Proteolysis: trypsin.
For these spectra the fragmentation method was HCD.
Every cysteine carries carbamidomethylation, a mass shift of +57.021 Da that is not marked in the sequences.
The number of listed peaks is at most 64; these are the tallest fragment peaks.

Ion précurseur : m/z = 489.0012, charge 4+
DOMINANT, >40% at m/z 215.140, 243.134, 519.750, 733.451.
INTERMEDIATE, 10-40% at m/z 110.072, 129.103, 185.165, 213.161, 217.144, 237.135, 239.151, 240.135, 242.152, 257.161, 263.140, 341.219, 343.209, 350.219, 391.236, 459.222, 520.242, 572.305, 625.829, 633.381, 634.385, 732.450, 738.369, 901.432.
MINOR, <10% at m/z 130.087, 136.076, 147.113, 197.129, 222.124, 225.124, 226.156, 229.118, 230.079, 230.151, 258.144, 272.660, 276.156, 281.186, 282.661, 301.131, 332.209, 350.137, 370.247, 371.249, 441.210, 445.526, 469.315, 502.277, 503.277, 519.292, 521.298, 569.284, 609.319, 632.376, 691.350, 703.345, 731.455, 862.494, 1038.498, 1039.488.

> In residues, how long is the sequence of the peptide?
Number of residues: 17.

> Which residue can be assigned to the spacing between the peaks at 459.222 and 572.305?
The two peaks differ by 113.083; this matches leucine or isoleucine (L/I), residue mass 113.084.

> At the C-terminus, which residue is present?
Lysine, K.

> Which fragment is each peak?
{"110.072": "imm(H)", "129.103": "y1-H2O", "130.087": "y1-NH3", "136.076": "imm(Y)", "147.113": "y1", "230.079": "GGD internal", "230.151": "b2", "258.144": "y2-H2O", "276.156": "y2", "350.137": "YEG internal", "350.219": "LVH internal", "441.210": "b5-H2O", "459.222": "b5", "519.750": "y8++", "569.284": "y9++", "572.305": "b6", "625.829": "y10++", "691.350": "y11++", "703.345": "b7", "738.369": "y6", "901.432": "y7", "1038.498": "y8"}

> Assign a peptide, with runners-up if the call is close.
1. TKGGDLMLVHYEGYLEK (confidence 0.99)

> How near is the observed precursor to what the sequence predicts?
Since the calculated m/z is 489.0001, the error works out to +2.2 ppm.

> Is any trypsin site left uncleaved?
1, namely after K2.

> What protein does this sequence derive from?
Peptidyl-prolyl cis-trans isomerase FKBP14 (FKBP14, Q9NWM8), residues 42 to 58.